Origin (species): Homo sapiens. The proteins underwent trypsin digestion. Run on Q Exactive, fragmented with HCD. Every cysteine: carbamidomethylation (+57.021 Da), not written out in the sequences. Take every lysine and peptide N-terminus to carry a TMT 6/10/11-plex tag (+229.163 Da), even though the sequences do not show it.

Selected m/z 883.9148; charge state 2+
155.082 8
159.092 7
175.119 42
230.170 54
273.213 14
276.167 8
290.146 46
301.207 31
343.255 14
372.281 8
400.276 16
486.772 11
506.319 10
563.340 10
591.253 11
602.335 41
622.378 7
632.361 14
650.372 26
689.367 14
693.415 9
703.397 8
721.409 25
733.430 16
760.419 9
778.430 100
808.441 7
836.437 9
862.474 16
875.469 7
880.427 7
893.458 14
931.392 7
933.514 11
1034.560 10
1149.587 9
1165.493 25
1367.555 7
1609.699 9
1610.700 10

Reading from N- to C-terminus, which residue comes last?
Arginine [R].

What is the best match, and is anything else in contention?
AVSDSFGPGEWDDR [near certain, 99%]

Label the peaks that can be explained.
230.170 (tag ion) | 290.146 (y2) | 175.119 (y1) | 602.335 (b4) | 301.207 (b1) | 1165.493 (y10) | 400.276 (b2) | 273.213 (a1) | 893.458 (b7) | 689.367 (b5) | 591.253 (y4) | 836.437 (b6) | 372.281 (a2) | 155.082 (internal GP) | 931.392 (y8) | 808.441 (a6) | 1367.555 (y12) | 159.092 (immonium W)

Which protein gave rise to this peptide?
Protein lifeguard 3 (TMBIM1, Q969X1), residues 79 to 92.

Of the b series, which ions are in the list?
b1, b2, b4, b5, b6 and b7.

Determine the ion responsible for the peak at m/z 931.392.
m/z 931.392, ion y8, the last 8 residues (GPGEWDDR), charge 1+.